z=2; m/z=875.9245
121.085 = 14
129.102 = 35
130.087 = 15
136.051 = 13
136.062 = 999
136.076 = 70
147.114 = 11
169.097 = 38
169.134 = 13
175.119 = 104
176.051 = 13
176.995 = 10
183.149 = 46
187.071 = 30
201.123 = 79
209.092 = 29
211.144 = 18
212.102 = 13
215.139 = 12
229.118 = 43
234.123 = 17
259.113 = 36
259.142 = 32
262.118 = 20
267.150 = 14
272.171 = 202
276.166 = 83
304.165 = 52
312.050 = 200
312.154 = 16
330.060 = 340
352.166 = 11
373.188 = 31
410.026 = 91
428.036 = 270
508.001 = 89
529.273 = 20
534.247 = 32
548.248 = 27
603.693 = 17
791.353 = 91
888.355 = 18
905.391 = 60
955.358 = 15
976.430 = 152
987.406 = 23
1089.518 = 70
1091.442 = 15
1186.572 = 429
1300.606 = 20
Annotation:
1186.572  y11
976.430  y9
175.119  y1
791.353  y7
276.166  y2
1089.518  y10
905.391  y8
304.165  b3
129.102  a2
259.142  y2-NH3
534.247  y4
548.248  b5-NH3
1300.606  y12
352.166  internal-GFF
Leading candidate: VGFFNPIANGAEEETR (secure)
PTMs: none
Formula: C77H115N21O26
Mass error: +1.3 ppm
Cleavages seen: 10 of 15
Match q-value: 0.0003
Neutral mass: 1749.834 Da

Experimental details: Phosphopeptide enrichment by HAMMOC; proteomics LC-MS/MS processed with MaxQuant. Peptides were produced with trypsin as the protease.